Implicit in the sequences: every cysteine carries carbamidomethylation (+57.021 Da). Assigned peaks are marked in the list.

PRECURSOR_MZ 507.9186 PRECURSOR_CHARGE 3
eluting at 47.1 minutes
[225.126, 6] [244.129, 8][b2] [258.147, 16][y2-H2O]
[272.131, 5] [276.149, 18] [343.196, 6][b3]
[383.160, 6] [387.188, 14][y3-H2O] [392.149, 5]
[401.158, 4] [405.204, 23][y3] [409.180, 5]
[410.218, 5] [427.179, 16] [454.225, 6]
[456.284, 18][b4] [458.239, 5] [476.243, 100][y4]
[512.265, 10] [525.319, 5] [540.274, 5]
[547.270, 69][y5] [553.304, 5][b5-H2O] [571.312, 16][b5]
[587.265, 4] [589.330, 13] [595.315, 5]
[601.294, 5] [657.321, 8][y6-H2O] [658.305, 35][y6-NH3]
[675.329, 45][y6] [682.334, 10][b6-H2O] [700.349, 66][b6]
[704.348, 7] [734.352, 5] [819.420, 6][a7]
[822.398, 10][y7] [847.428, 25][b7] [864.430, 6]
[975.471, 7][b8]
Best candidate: DKVLDEFQAAEEK (confidence 0.99)
Elemental formula: C66H104N16O25
Precursor mass error: -1.2 ppm
Explained intensity: 77%
Cleavages seen: 9 of 12
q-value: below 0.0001

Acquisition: Sample origin: Oncorhynchus mykiss. The sample: material: posterior intestinal mucosa; treatment: mock exposure (sterile tryptic soya broth); time: 3 days post exposure; extract: FASP tryptic digest. Proteins were cut into peptides with trypsin. Instrument = TripleTOF 5600.